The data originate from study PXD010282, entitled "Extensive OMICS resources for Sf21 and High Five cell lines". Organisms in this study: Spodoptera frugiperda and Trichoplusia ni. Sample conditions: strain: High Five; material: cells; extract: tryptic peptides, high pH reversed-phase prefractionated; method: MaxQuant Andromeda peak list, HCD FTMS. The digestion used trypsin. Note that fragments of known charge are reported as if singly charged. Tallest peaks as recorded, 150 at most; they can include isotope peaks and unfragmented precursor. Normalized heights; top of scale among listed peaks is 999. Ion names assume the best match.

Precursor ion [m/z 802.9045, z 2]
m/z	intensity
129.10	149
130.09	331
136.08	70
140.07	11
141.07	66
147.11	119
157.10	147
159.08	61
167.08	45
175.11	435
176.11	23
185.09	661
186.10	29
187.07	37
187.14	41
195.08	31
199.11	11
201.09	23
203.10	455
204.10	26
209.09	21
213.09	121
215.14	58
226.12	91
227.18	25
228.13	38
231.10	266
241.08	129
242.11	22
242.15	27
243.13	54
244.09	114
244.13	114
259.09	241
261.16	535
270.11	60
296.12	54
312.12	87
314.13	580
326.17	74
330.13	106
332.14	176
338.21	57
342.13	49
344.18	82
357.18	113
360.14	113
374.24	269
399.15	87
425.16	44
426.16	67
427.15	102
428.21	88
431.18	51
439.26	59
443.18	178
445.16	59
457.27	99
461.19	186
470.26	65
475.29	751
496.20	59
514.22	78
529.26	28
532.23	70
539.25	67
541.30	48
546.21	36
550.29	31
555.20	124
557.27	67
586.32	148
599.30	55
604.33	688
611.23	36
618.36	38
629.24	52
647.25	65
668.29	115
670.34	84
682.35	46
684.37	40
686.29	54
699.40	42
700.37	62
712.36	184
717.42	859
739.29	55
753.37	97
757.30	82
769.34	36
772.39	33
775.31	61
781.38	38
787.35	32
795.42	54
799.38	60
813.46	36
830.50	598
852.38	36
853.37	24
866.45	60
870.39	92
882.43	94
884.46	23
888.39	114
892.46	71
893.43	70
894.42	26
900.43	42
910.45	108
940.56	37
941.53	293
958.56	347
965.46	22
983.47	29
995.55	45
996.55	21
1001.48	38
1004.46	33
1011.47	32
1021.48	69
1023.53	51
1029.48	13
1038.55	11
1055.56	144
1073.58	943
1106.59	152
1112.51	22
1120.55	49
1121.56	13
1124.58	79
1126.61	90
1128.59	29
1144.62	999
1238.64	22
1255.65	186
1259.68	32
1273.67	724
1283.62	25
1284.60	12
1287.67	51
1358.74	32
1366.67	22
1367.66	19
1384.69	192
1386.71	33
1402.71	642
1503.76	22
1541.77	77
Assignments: 147.11 y1, 261.16 y2, 374.24 y3, 475.29 y4, 604.33 y5, 717.42 y6, 830.50 y7, 958.56 y8, 1073.58 y9, 1144.62 y10, 1273.67 y11, 1402.71 y12, 1503.76 y13, 203.10 b2, 332.14 b3, 461.19 b4, 532.23 b5, 647.25 b6, 775.31 b7, 888.39 b8, 1001.48 b9, 129.10 y1-H2O, 130.09 y1-NH3, 244.13 y2-NH3, 586.32 y5-H2O, 699.40 y6-H2O, 941.53 y8-NH3, 1126.61 y10-H2O, 1255.65 y11-H2O, 1384.69 y12-H2O, 185.09 b2-H2O, 314.13 b3-H2O, 443.18 b4-H2O, 514.22 b5-H2O, 629.24 b6-H2O, 757.30 b7-H2O, 870.39 b8-H2O, 983.47 b9-H2O, 1112.51 b10-H2O, 175.11 a2, 159.08 int(AD-CO), 187.07 int(AD), 187.14 int(TL-CO), 201.09 int(EA), 213.09 int(TE-H2O), 215.14 int(TL), 227.18 int(LL), 228.13 int(LN), 231.10 int(TE), 241.08 int(EE-H2O), 242.15 int(QL), 243.13 int(LE), 244.09 int(DQ), 259.09 int(EE), 312.12 int(EEA-H2O), 326.17 int(LET-H2O), 330.13 int(EEA), 342.13 int(TEE-H2O), 344.18 int(LET), 357.18 int(DQL), 360.14 int(TEE), 428.21 int(ADQL), 431.18 int(TEEA), 445.16 int(EEAD), 457.27 int(LLET), 470.26 int(DQLL), 176.11 a2 isotope, 186.10 b2-H2O isotope, 204.10 b2 isotope
First choice: TTEEADQLLETLNK
Probability: 0.99
Lower-ranked matches: n/a
Modified residues: none
Monoisotopic mass: 1603.7941 Da
Protein: Nuclear pore complex protein Nup50-like (LOC113507998, A0A7E5X0P3)
Location: 574-587
Stretches of unproven order: none